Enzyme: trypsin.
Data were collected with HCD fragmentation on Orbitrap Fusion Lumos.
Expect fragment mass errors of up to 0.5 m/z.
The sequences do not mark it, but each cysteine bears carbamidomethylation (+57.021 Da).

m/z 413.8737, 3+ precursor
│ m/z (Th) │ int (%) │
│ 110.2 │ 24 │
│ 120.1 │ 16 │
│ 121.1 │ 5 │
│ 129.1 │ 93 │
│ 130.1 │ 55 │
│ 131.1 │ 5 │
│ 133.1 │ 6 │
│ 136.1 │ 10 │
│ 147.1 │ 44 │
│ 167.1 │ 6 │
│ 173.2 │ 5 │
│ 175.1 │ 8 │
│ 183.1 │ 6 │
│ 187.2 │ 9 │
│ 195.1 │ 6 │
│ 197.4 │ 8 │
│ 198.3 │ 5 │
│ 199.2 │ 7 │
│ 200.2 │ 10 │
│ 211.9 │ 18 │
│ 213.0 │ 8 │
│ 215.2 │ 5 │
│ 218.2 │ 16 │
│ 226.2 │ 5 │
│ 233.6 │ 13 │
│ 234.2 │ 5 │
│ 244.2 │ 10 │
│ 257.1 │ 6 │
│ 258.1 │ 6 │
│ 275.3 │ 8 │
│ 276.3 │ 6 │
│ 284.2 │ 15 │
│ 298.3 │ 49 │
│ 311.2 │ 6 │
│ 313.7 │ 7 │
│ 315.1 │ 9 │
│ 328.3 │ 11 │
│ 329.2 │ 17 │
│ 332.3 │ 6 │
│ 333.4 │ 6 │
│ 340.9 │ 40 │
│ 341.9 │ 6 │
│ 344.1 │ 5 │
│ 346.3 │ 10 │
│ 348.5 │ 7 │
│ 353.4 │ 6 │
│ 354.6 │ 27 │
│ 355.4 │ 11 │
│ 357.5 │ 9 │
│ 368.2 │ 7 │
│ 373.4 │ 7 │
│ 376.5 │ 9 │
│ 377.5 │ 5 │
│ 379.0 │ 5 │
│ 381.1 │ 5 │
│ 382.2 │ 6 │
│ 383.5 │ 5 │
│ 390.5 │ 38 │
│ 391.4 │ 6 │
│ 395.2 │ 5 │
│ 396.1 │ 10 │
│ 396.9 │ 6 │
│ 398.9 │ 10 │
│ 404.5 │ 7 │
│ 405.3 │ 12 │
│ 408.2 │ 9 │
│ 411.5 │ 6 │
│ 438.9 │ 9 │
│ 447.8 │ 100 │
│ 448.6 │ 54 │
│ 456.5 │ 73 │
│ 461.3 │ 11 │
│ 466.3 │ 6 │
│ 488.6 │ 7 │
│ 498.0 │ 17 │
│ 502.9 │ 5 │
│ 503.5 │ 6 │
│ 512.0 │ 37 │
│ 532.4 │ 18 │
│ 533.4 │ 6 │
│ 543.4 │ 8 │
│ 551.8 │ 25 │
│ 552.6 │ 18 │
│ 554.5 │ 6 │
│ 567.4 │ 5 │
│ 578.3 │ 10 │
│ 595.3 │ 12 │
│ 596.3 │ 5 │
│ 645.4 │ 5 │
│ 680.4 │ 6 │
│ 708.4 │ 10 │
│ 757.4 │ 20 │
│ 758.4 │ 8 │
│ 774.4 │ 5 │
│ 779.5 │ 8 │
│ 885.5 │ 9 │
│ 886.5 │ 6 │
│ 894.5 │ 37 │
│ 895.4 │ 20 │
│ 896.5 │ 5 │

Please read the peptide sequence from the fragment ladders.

With m/z 413.8737 and charge 3+, the precursor has a neutral mass of 1238.599 Da.

The y ladder begins at 19.018 (water plus a proton) and is read from the C-terminus:
y1 147.1: +128.1 = K/Q
y2 218.2: +71.1 = A
y3 346.3: +128.1 = K/Q
y4 461.3: +115.0 = D
y5 532.4: +71.1 = A
y6 645.4: +113.0 = L/I
y7 774.4: +129.0 = E
Whole peptide (MH+) minus the last y ion: 465.2 = an unread stretch

From a start of one proton (1.007), the b ions read from the N-terminal end:
b2 195.1: +194.1 = possibly G + H, or P + P (order not shown)
b4 466.3: +271.2 = possibly D + R (order not shown)
b5 595.3: +129.0 = E
b6 708.4: +113.1 = L/I
b7 779.5: +71.1 = A
b8 894.5: +115.0 = D
MH+ minus water minus the last b ion: 327.1 = an unread stretch

The steps fix <gap 194.1><gap 271.2>ELAD(K/Q)A(K/Q), where a mass stands for residues that they leave open. L = Leu or Ile.

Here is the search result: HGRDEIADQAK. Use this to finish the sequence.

- HG: calculated 194.080, observed 194.1
- RD: calculated 271.128, observed 271.2
Whole peptide: calculated 1238.600 Da, measured 1238.599.

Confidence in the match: 99%
Peak assignments:
y1 147.1
y2 218.2
y3 346.3
y4 461.3
y5 532.4
y6 645.4
y7 774.4
y10++ 551.8
b2 195.1
b4 466.3
b4++ 233.6
b5 595.3
b5++ 298.3
b6 708.4
b6++ 354.6
b7 779.5
b7++ 390.5
b8 894.5
b8++ 447.8
b9++ 512.0
y1-H2O 129.1
y2-H2O 200.2
y3-H2O 328.3
y3-NH3 329.2
b8-H2O++ 438.9
prec-H2O+++ 408.2
y5 isotope 533.4
b5 isotope 596.3
b8 isotope 895.4